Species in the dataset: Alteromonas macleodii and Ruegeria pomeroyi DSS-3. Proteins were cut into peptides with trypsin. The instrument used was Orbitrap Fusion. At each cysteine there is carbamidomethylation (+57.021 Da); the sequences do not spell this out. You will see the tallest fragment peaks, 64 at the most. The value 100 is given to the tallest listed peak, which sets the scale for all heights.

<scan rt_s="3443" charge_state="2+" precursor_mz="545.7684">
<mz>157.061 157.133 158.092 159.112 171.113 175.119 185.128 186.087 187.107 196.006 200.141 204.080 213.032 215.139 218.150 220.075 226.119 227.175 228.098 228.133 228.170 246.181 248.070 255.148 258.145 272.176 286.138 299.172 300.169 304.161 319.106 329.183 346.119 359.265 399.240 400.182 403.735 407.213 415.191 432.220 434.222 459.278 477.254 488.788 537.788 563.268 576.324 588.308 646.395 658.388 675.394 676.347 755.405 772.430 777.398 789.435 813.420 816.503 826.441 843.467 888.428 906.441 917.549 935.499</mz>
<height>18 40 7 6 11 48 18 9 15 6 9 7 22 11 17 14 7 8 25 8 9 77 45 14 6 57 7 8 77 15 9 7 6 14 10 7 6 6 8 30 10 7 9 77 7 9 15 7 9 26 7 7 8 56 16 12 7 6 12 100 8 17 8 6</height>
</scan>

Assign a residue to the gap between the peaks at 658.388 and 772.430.
The gap is 114.042, which matches asparagine (N), residue mass 114.043.

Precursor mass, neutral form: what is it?
First m/z − 1.00728, then × 2: 1089.522 Da.

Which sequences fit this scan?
{"SCANLLQER": 0.99}

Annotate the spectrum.
175.119 -> y1, 304.161 -> y2, 432.220 -> y3, 658.388 -> y5, 772.430 -> y6, 843.467 -> y7, 248.070 -> b2, 319.106 -> b3, 158.092 -> y1-NH3, 415.191 -> y3-NH3, 755.405 -> y6-NH3, 826.441 -> y7-NH3, 220.075 -> a2, 299.172 -> internal ANL, 346.119 -> internal CAN

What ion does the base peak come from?
The signal at m/z 843.467 corresponds to y7, namely the last 7 residues (ANLLQER), charge 1+.

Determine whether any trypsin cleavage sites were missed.
No, none.

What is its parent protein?
Lipoprotein, putative (SPO2044, Q5LRT1, Ruegeria pomeroyi), residues 40 to 48.

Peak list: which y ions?
y1, y2, y3, y5, y6 and y7.